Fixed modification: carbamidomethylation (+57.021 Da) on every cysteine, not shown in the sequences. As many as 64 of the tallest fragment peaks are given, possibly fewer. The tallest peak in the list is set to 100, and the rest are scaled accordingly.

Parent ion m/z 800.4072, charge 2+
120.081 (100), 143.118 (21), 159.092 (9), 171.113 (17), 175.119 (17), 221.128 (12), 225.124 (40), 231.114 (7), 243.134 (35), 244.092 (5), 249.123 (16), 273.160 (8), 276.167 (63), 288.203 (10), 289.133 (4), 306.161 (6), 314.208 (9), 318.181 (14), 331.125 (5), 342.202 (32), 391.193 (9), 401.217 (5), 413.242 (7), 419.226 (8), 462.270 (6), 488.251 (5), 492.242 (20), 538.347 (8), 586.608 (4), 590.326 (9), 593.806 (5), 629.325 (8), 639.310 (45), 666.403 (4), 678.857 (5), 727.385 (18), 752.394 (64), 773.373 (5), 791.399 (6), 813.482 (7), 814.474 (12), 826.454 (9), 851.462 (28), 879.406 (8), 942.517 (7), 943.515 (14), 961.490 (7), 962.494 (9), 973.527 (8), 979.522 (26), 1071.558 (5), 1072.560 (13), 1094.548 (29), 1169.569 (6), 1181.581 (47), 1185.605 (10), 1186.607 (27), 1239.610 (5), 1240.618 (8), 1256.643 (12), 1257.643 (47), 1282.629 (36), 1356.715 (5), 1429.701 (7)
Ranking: {"GLFTSDQVLFTDTR": "near certain, 99%"}
Modified residues: none | Matched intensity: 59% | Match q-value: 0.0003
Fragment ions:
120.081 100 immonium F
143.118 21 a2
159.092 9 unknown
171.113 17 b2
175.119 17 y1
221.128 12 internal-FT-28
225.124 40 unknown
231.114 7 internal-FT-18
243.134 35 unknown
244.092 5 internal-DQ
249.123 16 internal-FT
273.160 8 unknown
276.167 63 y2
288.203 10 unknown
289.133 4 unknown
306.161 6 unknown
314.208 9 unknown
318.181 14 b3
331.125 5 internal-SDQ
342.202 32 unknown
391.193 9 y3
401.217 5 b4-18
413.242 7 unknown
419.226 8 b4
462.270 6 unknown
488.251 5 b5-18
492.242 20 y4
538.347 8 unknown
586.608 4 unknown
590.326 9 unknown
593.806 5 unknown
629.325 8 unknown
639.310 45 y5
666.403 4 unknown
678.857 5 unknown
727.385 18 unknown
752.394 64 y6
773.373 5 unknown
791.399 6 p-18^2
813.482 7 unknown
814.474 12 unknown
826.454 9 unknown
851.462 28 y7
879.406 8 unknown
942.517 7 unknown
943.515 14 unknown
961.490 7 unknown
962.494 9 y8-17
973.527 8 unknown
979.522 26 y8
1071.558 5 unknown
1072.560 13 unknown
1094.548 29 y9
1169.569 6 unknown
1181.581 47 y10
1185.605 10 unknown
1186.607 27 unknown
1239.610 5 unknown
1240.618 8 unknown
1256.643 12 unknown
1257.643 47 unknown
1282.629 36 y11
1356.715 5 unknown
1429.701 7 y12

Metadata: Sample details: organism: Frankia alni; strain: ACN14a. Digestion: trypsin. Which instrument? Q Exactive HF.